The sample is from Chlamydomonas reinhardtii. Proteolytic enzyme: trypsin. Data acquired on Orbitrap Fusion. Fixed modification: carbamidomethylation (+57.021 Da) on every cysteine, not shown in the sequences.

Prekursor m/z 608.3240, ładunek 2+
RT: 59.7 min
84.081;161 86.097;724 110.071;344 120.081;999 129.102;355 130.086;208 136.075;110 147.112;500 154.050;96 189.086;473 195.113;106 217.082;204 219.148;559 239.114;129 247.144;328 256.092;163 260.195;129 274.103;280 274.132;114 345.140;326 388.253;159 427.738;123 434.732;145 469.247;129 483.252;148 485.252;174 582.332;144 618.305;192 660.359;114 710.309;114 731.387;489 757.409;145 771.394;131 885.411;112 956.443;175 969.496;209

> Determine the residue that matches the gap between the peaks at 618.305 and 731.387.
A residue mass of 113.084, that of leucine or isoleucine (L/I), matches the observed gap of 113.082.

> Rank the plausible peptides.
FVTHIDDGAIK
Conf.: 0.99

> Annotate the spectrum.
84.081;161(Imm-K-17) 86.097;724(Imm-L/I) 110.071;344(Imm-H) 120.081;999(Imm-F) 129.102;355(y1-18) 130.086;208(y1-17) 136.075;110(unknown) 147.112;500(y1) 154.050;96(unknown) 189.086;473(unknown) 195.113;106(unknown) 217.082;204(unknown) 219.148;559(a2) 239.114;129(int TH) 247.144;328(b2) 256.092;163(unknown) 260.195;129(y2) 274.103;280(unknown) 274.132;114(unknown) 345.140;326(unknown) 388.253;159(y4) 427.738;123(unknown) 434.732;145(y8^2) 469.247;129(unknown) 483.252;148(unknown) 485.252;174(b4) 582.332;144(unknown) 618.305;192(y6) 660.359;114(unknown) 710.309;114(unknown) 731.387;489(y7) 757.409;145(unknown) 771.394;131(unknown) 885.411;112(b8) 956.443;175(b9) 969.496;209(y9)

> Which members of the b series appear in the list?
b2, b4, b8 and b9.